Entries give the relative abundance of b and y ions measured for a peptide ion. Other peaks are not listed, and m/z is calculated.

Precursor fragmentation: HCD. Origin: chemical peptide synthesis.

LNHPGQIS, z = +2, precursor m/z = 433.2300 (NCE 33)
106.050 | 32 [y(1)]
110.071 | 16 [imm H]
219.134 | 13 [y(2)]
228.134 | 2 [b(2)]
260.137 | 2 [b(5)(2+)]
324.167 | 11 [b(6)(2+)]
365.193 | 40 [b(3)]
380.709 | 1 [b(7)(2+)]
462.246 | 2 [b(4)]
501.267 | 4 [y(5)]
519.267 | 10 [b(5)]
638.326 | 2 [y(6)]
647.326 | 100 [b(6)]
752.369 | 3 [y(7)]
760.410 | 11 [b(7)]

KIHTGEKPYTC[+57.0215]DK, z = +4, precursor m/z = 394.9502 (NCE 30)
147.113 | 28 [y(1)]
190.126 | 4 [b(3)(2+)]
262.140 | 28 [y(2)]
269.161 | 6 [b(5)(2+)]
352.194 | 6 [b(9)(3+)]
379.245 | 13 [b(3)]
385.877 | 3 [b(10)(3+)]
392.171 | 32 [y(6)(2+)]
400.185 | 3 [y(10)(3+)]
422.170 | 45 [y(3)]
445.871 | 20 [y(11)(3+)]
456.218 | 13 [y(7)(2+)]
477.563 | 37 [b(12)(3+)]
483.566 | 13 [y(12)(3+)]
520.740 | 3 [y(8)(2+)]
523.218 | 82 [y(4)]
549.250 | 32 [y(9)(2+)]
599.774 | 27 [y(10)(2+)]
658.327 | 4 [b(11)(2+)]
666.357 | 8 [b(6)]
686.281 | 34 [y(5)]
783.334 | 100 [y(6)]
911.429 | 6 [y(7)]

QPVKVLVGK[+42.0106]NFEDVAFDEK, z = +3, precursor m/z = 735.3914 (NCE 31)
147.113 | 32 [y(1)]
276.155 | 57 [y(2)]
325.187 | 10 [b(3)]
391.182 | 46 [y(3)]
538.251 | 66 [y(4)]
609.288 | 82 [y(5)]
708.356 | 53 [y(6)]
764.503 | 4 [b(7)]
821.524 | 53 [b(8)]
823.383 | 100 [y(7)]
907.496 | 17 [b(16)(2+)]
952.426 | 94 [y(8)]
1099.494 | 56 [y(9)]
1213.537 | 47 [y(10)]
1440.664 | 5 [y(12)]

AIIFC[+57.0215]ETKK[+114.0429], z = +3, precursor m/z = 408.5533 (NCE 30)
185.128 | 53 [b(2)]
261.156 | 50 [y(1)]
298.213 | 4 [b(3)]
389.251 | 32 [y(2)]
390.189 | 19 [y(5)(2+)]
463.724 | 19 [y(6)(2+)]
490.298 | 42 [y(3)]
619.341 | 45 [y(4)]
779.372 | 100 [y(5)]
926.440 | 39 [y(6)]

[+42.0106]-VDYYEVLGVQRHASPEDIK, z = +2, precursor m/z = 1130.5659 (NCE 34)
147.113 | 13 [y(1)]
257.113 | 22 [b(2)]
260.197 | 31 [y(2)]
375.224 | 15 [y(3)]
420.177 | 100 [b(3)]
504.266 | 3 [y(4)]
583.240 | 64 [b(4)]
601.319 | 51 [y(5)]
668.852 | 6 [y(12)(2+)]
688.351 | 21 [y(6)]
712.282 | 48 [b(5)]
725.394 | 7 [y(13)(2+)]
751.375 | 6 [b(12)(2+)]
759.388 | 10 [y(7)]
774.928 | 8 [y(14)(2+)]
786.894 | 4 [b(13)(2+)]
811.351 | 18 [b(6)]
830.410 | 11 [b(14)(2+)]
839.450 | 3 [y(15)(2+)]
896.447 | 8 [y(8)]
920.981 | 5 [y(16)(2+)]
924.435 | 5 [b(7)]
943.458 | 3 [b(16)(2+)]
981.456 | 3 [b(8)]
1000.971 | 36 [b(17)(2+)]
1002.513 | 10 [y(17)(2+)]
1052.548 | 8 [y(9)]
1057.513 | 4 [b(18)(2+)]
1060.026 | 3 [y(18)(2+)]
1180.607 | 10 [y(10)]
1208.583 | 3 [b(10)]
1279.675 | 6 [y(11)]
1336.697 | 35 [y(12)]
1364.684 | 7 [b(11)]
1449.781 | 21 [y(13)]
1501.743 | 5 [b(12)]
1548.849 | 9 [y(14)]
1572.781 | 8 [b(13)]
1659.812 | 8 [b(14)]
1677.892 | 5 [y(15)]
1840.955 | 2 [y(16)]

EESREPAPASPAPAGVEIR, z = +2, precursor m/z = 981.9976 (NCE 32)
175.119 | 31 [y(1)]
288.203 | 59 [y(2)]
417.246 | 3 [y(3)]
502.226 | 17 [b(4)]
573.336 | 4 [y(5)]
582.822 | 4 [y(12)(2+)]
631.268 | 25 [b(5)]
741.425 | 11 [y(7)]
799.358 | 14 [b(7)]
809.439 | 2 [y(16)(2+)]
852.955 | 100 [y(17)(2+)]
909.515 | 19 [y(9)]
917.476 | 24 [y(18)(2+)]
996.547 | 11 [y(10)]
1054.480 | 9 [b(10)]
1067.584 | 3 [y(11)]
1164.637 | 26 [y(12)]
1222.570 | 15 [b(12)]
1235.674 | 3 [y(13)]
1332.727 | 38 [y(14)]
1461.770 | 9 [y(15)]
1546.750 | 4 [b(16)]
1675.792 | 23 [b(17)]
1788.876 | 7 [b(18)]

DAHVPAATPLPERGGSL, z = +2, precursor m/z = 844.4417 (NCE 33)
110.071 | 15 [imm H]
324.130 | 100 [b(3)]
423.199 | 23 [b(4)]
489.278 | 2 [y(5)]
715.373 | 3 [y(7)]
925.510 | 7 [y(9)]
1026.558 | 2 [y(10)]
1097.595 | 2 [y(11)]
1168.632 | 2 [y(12)]
1265.685 | 47 [y(13)]
1364.753 | 2 [y(14)]

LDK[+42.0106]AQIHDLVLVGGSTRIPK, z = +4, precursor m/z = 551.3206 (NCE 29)
147.113 | 11 [y(1)]
229.118 | 26 [b(2)]
244.166 | 18 [y(2)]
351.219 | 2 [y(6)(2+)]
357.250 | 3 [y(3)]
379.730 | 10 [y(7)(2+)]
399.224 | 15 [b(3)]
408.240 | 24 [y(8)(2+)]
424.735 | 9 [b(7)(2+)]
457.775 | 26 [y(9)(2+)]
470.261 | 3 [b(4)]
482.248 | 24 [b(8)(2+)]
497.960 | 7 [y(14)(3+)]
514.317 | 14 [y(10)(2+)]
535.654 | 4 [y(15)(3+)]
538.790 | 23 [b(9)(2+)]
563.851 | 9 [y(11)(2+)]
578.340 | 8 [y(16)(3+)]
588.325 | 33 [b(10)(2+)]
598.320 | 8 [b(5)]
602.019 | 39 [y(17)(3+)]
614.398 | 7 [y(5)]
620.393 | 4 [y(12)(2+)]
644.867 | 9 [b(11)(2+)]
658.721 | 42 [y(18)(3+)]
677.906 | 13 [y(13)(2+)]
697.064 | 64 [y(19)(3+)]
701.430 | 7 [y(6)]
746.436 | 19 [y(14)(2+)]
758.452 | 20 [y(7)]
802.978 | 8 [y(15)(2+)]
815.473 | 100 [y(8)]
848.462 | 4 [b(7)]
867.007 | 13 [y(16)(2+)]
902.526 | 11 [y(17)(2+)]
914.542 | 31 [y(9)]
923.513 | 9 [b(17)(2+)]
963.489 | 9 [b(8)]
1027.626 | 11 [y(10)]
1076.573 | 8 [b(9)]
1175.642 | 22 [b(10)]

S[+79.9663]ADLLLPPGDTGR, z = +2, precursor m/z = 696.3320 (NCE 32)
175.119 | 7 [y(1)]
239.043 | 6 [b(2)]
333.188 | 9 [y(3)]
350.175 | 4 [y(7)(2+)]
354.070 | 20 [b(3)]
467.154 | 10 [b(4)]
505.237 | 3 [y(5)]
577.314 | 9 [y(11)(2+)]
580.238 | 7 [b(5)]
602.289 | 4 [y(6)]
699.342 | 100 [y(7)]
812.426 | 28 [y(8)]
925.510 | 12 [y(9)]
1038.594 | 3 [y(10)]